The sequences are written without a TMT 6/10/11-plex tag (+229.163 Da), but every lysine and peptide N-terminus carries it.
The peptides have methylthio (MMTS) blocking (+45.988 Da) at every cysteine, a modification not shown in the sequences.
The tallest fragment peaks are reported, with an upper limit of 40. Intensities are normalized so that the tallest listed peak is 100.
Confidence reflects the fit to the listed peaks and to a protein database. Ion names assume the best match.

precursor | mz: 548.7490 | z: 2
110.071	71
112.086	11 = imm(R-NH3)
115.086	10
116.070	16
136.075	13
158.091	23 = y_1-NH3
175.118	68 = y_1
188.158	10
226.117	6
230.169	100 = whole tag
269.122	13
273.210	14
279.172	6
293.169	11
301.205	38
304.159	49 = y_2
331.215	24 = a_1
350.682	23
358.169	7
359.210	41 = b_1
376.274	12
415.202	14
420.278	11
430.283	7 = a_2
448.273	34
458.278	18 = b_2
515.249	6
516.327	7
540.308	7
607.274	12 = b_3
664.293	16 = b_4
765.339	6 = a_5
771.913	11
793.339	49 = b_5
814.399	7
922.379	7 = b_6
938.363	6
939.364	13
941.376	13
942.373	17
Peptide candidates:
- EVCGEER [99%]
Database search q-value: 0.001
Precursor neutral mass: 1095.483 Da
Residues the ladder does not order: none

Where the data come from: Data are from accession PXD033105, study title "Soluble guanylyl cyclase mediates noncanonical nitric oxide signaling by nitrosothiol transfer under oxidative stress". The study covers Mus musculus and Rattus norvegicus. The study asks how soluble guanylyl cyclase (GC1) alpha subunit transfers nitrosothiols to other proteins (transnitrosation) under oxidative stress, including to oxidized thioredoxin 1 and RhoA. Cysteine S-nitrosation targets were identified by TMT-labelled quantitative proteomics with biotin-switch enrichment of modified peptides. Enzyme: trypsin. Measured on Q Exactive HF.